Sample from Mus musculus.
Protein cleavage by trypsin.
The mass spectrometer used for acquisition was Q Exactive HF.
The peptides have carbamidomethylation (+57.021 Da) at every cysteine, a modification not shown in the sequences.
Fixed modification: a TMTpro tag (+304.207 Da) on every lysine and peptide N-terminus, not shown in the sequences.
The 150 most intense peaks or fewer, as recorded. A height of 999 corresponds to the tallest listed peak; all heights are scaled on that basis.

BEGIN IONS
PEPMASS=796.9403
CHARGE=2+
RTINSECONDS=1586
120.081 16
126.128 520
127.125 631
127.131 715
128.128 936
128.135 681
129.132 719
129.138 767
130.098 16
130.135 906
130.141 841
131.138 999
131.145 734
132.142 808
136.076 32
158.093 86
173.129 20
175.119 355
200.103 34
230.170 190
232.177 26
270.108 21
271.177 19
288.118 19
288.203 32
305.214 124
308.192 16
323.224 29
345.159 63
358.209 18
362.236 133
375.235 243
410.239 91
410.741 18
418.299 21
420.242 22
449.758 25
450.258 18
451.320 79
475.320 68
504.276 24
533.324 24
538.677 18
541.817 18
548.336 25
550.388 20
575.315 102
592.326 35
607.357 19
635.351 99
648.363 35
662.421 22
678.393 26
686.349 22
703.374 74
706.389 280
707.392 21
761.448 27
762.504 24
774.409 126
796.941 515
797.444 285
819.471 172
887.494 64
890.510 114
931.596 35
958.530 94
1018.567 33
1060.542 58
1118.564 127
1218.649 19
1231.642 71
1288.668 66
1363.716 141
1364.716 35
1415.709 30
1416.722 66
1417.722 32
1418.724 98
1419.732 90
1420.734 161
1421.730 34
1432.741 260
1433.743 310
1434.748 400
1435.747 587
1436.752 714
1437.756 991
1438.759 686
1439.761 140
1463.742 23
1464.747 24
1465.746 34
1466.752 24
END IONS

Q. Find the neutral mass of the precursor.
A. The calculation (m/z − 1.00728) × 2 returns 1591.866 Da.

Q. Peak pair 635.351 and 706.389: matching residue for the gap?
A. The gap comes to 71.038. The residue that fits is alanine (A), residue mass 71.037.

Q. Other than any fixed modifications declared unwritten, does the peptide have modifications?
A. The answer is no.

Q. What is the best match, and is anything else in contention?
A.
1. GLCAIAQAESLR 99%

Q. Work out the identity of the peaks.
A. 126.128 (reporter) | 127.125 (reporter) | 127.131 (reporter) | 128.128 (reporter) | 128.135 (reporter) | 129.132 (reporter) | 129.138 (reporter) | 130.135 (reporter) | 130.141 (reporter) | 131.138 (reporter) | 131.145 (reporter) | 132.142 (reporter) | 158.093 (y1-NH3) | 175.119 (y1) | 270.108 (int AES-H2O) | 271.177 (y2-NH3) | 288.118 (int AES) | 288.203 (y2) | 305.214 (cleaved tag) | 345.159 (int LCA) | 358.209 (y3-NH3) | 362.236 (b1) | 375.235 (y3) | 475.320 (b2) | 504.276 (y4) | 575.315 (y5) | 607.357 (a3) | 635.351 (b3) | 678.393 (a4) | 686.349 (y6-NH3) | 703.374 (y6) | 706.389 (b4) | 707.392 (b4 isotope) | 774.409 (y7) | 796.941 (p++) | 797.444 (p++ isotope) | 819.471 (b5) | 887.494 (y8) | 890.510 (b6) | 958.530 (y9) | 1018.567 (b7) | 1118.564 (y10) | 1218.649 (b9) | 1231.642 (y11)

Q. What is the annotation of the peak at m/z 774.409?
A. The ion y7 gives the peak at m/z 774.409; it corresponds to the last 7 residues (AQAESLR), charge 1+.

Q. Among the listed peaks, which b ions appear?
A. b1, b2, b3, b4, b5, b6, b7 and b9.

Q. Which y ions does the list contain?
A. y1, y2, y3, y4, y5, y6, y7, y8, y9, y10 and y11.